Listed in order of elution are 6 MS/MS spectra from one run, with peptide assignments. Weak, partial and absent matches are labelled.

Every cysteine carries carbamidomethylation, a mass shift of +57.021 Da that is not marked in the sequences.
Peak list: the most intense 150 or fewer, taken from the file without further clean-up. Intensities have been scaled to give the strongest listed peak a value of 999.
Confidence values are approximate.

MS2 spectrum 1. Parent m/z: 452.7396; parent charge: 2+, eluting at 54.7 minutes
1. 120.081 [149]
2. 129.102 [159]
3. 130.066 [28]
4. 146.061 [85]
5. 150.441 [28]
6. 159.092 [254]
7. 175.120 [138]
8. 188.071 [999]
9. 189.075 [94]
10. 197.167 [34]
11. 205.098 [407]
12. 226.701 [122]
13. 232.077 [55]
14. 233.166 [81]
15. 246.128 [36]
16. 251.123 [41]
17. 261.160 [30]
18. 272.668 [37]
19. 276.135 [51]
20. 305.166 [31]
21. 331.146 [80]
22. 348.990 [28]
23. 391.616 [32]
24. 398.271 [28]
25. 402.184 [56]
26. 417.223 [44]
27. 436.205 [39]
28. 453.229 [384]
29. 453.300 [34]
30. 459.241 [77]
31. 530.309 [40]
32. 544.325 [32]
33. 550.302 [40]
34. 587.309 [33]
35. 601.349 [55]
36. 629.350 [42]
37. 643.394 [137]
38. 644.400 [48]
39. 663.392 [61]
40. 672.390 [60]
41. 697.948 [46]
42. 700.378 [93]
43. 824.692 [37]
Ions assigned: y1 (205.098); y2 (276.135); b4 (459.241); b6 (629.350); b7 (700.378); a6 (601.349); a7 (672.390); int. VAC (331.146); int. ACIG (402.184); Imm-W (159.092)
Putative peptide: KVACIGAW [tentative, 60%]

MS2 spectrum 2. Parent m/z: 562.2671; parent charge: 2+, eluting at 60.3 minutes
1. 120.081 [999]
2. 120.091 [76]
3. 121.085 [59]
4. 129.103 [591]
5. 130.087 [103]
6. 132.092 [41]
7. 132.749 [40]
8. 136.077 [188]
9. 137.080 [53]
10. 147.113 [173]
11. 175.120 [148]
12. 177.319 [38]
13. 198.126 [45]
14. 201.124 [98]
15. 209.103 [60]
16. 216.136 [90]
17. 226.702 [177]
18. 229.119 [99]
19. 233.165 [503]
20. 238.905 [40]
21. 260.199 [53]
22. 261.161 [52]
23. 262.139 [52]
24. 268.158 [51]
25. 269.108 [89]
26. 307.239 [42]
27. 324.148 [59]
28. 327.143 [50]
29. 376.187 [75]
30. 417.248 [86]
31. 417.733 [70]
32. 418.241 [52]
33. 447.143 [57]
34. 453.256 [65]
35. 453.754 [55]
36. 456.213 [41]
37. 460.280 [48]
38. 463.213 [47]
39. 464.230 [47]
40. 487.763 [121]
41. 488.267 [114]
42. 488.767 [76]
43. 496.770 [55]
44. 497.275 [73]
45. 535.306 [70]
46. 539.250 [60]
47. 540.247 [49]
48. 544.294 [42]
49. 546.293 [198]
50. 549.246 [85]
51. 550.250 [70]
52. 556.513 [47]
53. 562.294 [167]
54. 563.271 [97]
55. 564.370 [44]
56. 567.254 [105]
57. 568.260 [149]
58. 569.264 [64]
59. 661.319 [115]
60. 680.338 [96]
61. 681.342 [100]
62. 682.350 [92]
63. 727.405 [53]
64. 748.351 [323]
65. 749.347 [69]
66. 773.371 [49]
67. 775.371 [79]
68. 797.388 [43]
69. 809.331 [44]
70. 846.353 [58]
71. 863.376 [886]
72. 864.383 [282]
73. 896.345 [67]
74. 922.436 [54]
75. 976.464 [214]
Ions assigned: y1 (175.120); y3 (417.248); y4 (546.293); y5 (661.319); y6 (748.351); y7 (863.376); y8 (976.464); b2 (261.161); b3 (376.187); y7-NH3 (846.353); a2 (233.165); int. LD-CO (201.124); int. LD (229.119); Imm-F (120.081); Imm-F 13C (121.085); y7 13C (864.383)
Putative peptide: FLDSDELER [confident, 99%]
Modified residues: none
Calculated monoisotopic mass: 1122.5193 Da
Precursor mass error: +0.3 ppm
Bonds covered: 7 of 8
Source protein: RNA-binding protein 39 (RBM39, Q14498)
Position in protein: 338-346
Taxon: Homo sapiens
Stretches of unproven order: L7-E8

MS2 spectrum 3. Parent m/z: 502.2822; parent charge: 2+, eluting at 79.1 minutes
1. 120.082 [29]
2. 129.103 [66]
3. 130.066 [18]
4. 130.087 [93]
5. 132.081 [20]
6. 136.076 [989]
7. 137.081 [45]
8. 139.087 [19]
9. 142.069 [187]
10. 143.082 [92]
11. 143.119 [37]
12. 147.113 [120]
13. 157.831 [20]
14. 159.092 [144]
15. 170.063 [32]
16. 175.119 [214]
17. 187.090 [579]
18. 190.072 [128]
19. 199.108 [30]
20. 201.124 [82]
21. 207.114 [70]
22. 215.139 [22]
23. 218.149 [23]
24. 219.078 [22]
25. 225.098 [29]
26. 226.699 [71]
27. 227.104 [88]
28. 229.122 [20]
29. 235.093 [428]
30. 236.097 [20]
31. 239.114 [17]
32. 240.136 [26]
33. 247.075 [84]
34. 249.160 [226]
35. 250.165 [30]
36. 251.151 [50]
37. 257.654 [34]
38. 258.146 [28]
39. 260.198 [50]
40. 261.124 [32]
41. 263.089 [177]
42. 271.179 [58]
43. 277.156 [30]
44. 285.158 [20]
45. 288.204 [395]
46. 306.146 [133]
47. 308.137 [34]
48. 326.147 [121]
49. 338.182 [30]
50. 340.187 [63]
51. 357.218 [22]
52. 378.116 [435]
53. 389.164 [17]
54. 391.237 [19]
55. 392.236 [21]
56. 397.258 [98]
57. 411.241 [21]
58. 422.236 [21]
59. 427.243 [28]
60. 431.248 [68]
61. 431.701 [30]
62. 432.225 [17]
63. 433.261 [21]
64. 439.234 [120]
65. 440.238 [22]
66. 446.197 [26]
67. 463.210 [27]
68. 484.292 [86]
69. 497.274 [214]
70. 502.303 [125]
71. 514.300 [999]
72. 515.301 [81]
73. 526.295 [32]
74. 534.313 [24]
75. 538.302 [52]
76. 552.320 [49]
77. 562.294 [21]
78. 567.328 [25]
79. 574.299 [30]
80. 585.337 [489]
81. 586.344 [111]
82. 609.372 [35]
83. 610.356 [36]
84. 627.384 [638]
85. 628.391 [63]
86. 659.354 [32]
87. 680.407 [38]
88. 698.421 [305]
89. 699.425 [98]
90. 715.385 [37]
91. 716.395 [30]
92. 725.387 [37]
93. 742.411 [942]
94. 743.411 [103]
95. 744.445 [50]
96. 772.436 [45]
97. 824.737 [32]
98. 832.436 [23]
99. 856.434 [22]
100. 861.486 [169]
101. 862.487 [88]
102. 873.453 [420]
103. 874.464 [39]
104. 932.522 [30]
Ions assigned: y1 (147.113); y2 (260.198); y3 (397.258); y4 (484.292); y5 (585.337); y6 (698.421); y7 (861.486); y7²⁺ (431.248); y8 (932.522); b2 (143.082); b3 (306.146); y1-H2O (129.103); y1-NH3 (130.087); y5-H2O (567.328); y6-H2O (680.407); int. TSH-H2O (308.137); int. TSH (326.147); int. SHL (338.182); int. ITSH (439.234); Imm-Y (136.076); Imm-Y 13C (137.081); int. ITSH 13C (440.238); y5 13C (586.344); y6 13C (699.425); y7 13C (862.487)
Putative peptide: AAYITSHLK [confident, 99%]
Modified residues: none
Calculated monoisotopic mass: 1002.5498 Da
Precursor mass error: +0.0 ppm
Bonds covered: 8 of 8
Source protein: Vascular endothelial zinc finger 1 (VEZF1, Q14119)
Position in protein: 298-306
Taxon: Homo sapiens
Stretches of unproven order: none

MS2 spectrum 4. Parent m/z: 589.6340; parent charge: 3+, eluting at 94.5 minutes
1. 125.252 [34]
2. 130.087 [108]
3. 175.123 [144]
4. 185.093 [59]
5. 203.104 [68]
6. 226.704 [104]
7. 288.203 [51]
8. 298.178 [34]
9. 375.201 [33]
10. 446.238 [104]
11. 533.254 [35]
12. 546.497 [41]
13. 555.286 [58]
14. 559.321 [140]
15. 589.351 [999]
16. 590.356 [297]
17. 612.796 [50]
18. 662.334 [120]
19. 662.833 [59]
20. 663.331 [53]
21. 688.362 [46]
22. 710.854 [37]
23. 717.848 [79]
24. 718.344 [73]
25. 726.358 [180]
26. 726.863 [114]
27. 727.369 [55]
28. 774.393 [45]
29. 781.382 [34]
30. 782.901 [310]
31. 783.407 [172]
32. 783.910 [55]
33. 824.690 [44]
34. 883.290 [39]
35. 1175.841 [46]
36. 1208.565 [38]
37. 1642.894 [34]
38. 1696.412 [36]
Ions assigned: y1 (175.123); y3 (375.201); y4 (446.238); y5 (559.321); y7 (781.382); y10²⁺ (555.286); y11²⁺ (612.796); y12²⁺ (662.334); y13²⁺ (726.358); y14²⁺ (782.901); b2 (203.104); b11 (1208.565); y13-NH3²⁺ (717.848); y14-NH3²⁺ (774.393); b2-H2O (185.093); b3-H2O (298.178); y12²⁺ 13C (662.833); y12²⁺ 13C2 (663.331); y13-NH3²⁺ 13C (718.344); y13²⁺ 13C (726.863); y13²⁺ 13C2 (727.369); y14²⁺ 13C (783.407); y14²⁺ 13C2 (783.910)
Putative peptide: TTLQVDTLNAELAAER and a sodium ion in place of a proton (+21.982 Da), position not fixed by the fragments [fairly confident, 90%]
Source protein: Myosin-10 (MYH10, P35580)
Position in protein: 1762-1777
Taxon: Homo sapiens

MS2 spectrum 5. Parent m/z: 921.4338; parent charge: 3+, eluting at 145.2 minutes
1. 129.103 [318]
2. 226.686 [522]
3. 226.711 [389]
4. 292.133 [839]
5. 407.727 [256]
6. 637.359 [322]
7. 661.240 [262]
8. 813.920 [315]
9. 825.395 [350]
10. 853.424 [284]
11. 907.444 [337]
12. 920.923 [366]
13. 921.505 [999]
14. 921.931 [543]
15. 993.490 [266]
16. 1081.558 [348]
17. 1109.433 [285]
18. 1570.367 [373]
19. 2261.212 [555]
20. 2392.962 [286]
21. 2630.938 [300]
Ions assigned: y2 (292.133); y7 (825.395); y9 (993.490); b6 (637.359); b8 (853.424); b10 (1081.558)
Putative peptide: IDPPLTSEVESSASGSGPGPAPSFTTCL picked at isotope +1 [tentative, 60%]

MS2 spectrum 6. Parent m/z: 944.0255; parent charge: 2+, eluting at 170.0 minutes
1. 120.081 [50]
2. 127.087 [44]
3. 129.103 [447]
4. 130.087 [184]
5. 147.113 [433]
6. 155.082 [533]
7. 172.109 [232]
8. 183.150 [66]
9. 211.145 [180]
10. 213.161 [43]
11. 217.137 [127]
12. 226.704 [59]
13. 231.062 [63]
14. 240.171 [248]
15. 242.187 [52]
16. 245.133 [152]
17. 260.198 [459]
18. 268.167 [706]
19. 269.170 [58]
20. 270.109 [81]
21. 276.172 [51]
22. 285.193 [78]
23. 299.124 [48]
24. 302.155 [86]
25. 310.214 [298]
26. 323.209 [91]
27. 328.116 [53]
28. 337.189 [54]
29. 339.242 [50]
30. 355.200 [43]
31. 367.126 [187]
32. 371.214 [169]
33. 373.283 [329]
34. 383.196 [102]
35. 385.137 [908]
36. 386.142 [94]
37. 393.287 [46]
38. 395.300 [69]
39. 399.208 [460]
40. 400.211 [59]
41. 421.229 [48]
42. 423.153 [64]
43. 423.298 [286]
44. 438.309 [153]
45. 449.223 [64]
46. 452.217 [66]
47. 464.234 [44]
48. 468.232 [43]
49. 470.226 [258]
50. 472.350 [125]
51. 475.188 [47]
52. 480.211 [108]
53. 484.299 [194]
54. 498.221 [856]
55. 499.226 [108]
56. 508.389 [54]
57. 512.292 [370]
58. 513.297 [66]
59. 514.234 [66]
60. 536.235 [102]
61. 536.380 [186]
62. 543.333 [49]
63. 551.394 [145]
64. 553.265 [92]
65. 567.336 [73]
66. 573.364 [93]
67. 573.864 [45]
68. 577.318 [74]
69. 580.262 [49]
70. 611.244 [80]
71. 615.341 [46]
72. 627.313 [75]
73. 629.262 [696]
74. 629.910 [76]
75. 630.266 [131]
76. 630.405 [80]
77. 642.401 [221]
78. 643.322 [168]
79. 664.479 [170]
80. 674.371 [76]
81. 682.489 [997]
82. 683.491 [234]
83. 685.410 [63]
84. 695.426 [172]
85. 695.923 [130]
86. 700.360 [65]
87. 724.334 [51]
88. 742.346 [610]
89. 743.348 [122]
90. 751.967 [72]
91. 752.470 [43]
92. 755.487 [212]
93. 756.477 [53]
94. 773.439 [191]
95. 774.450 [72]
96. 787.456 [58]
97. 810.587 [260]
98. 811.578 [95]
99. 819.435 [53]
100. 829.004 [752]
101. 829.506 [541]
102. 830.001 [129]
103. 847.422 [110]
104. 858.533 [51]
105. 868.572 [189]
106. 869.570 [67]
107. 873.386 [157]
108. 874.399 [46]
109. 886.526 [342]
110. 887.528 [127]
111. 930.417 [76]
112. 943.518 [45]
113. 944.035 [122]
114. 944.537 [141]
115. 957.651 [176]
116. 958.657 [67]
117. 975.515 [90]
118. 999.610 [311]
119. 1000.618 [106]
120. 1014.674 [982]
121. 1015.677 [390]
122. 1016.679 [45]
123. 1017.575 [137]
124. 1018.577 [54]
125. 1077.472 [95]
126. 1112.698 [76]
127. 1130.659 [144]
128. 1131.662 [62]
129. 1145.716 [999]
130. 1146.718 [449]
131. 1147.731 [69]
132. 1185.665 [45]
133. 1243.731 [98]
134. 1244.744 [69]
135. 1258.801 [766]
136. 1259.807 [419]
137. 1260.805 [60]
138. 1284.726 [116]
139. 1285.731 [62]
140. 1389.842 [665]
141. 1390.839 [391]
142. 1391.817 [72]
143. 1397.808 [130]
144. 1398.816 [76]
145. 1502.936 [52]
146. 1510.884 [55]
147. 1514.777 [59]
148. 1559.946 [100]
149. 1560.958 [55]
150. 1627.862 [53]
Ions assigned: y1 (147.113); y2 (260.198); y3 (373.283); y4 (472.350); y6 (682.489); y7 (810.587); y8 (957.651); y9 (1014.674); y10 (1145.716); y10²⁺ (573.364); y11 (1258.801); y11²⁺ (629.910); y12 (1389.842); y12²⁺ (695.426); y13 (1502.936); y13²⁺ (751.967); y14 (1559.946); y15²⁺ (829.004); y16²⁺ (886.526); b2 (231.062); b3 (328.116); b4 (385.137); b5 (498.221); b6 (629.262); b7 (742.346); b8 (873.386); b9 (930.417); b10 (1077.472); b14 (1514.777); b15 (1627.862); y1-H2O (129.103); y1-NH3 (130.087); y2-H2O (242.187); b4-H2O (367.126); b5-H2O (480.211); b7-H2O (724.334); a5 (470.226); parent²⁺ (944.035); int. PG-CO (127.087); int. PG (155.082); int. PL-CO (183.150); int. PL (211.145); int. LV (213.161); int. LM-CO (217.137); int. LM (245.133); int. PGL (268.167); int. DPG (270.109); int. FK (276.172); int. GLM (302.155); int. PLV (310.214); int. KPL (339.242); int. DPGL (383.196); int. PGLM (399.208); int. PLVL (423.298); int. KPLV (438.309); int. LMGF (449.223); int. MGFK (464.234); int. PGLML (512.292); int. PLVLL (536.380); Imm-F (120.081); int. PGL 13C (269.170); b4 13C (386.142); int. PGLM 13C (400.211); b5 13C (499.226); int. PGLML 13C (513.297); y10²⁺ 13C (573.864); b6 13C (630.266); y6 13C (683.491); y12²⁺ 13C (695.923); b7 13C (743.348); y13²⁺ 13C (752.470); y15²⁺ 13C (829.506); y15²⁺ 13C2 (830.001); parent²⁺ 13C (944.537); y8 13C (958.657); y9 13C (1015.677); y9 13C2 (1016.679); y10 13C (1146.718); y10 13C2 (1147.731); y11 13C (1259.807); y11 13C2 (1260.805); y12 13C (1390.839); y14 13C (1560.958)
Putative peptide: DDPGLMLMGFKPLVLLK [confident, 99%]
Modified residues: none
Calculated monoisotopic mass: 1886.0409 Da
Precursor mass error: -2.4 ppm
Bonds covered: 15 of 16
Source protein: X-ray repair cross-complementing protein 6 (XRCC6, P12956)
Position in protein: 341-357
Taxon: Homo sapiens
Stretches of unproven order: P12-L13

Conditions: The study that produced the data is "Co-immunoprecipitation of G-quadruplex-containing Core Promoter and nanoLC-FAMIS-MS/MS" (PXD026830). Species of origin: Homo sapiens. The study asks how G-quadruplex structures in core promoter DNA influence transcription by identifying nuclear proteins that bind a biotin-labeled G4-forming core promoter DNA. Pull-downs with HEK293T nuclear extract were done with or without the G4-stabilizing ligand TMPyP4 (20 µM). Recorded for this sample: strain: HEK293T; material: nuclear extract; extract: pull-down with biotinylated G4-containing core promoter DNA; treatment: vehicle (DMSO). Protein digestion was performed with trypsin. Which instrument and fragmentation? Orbitrap Exploris 480 and HCD.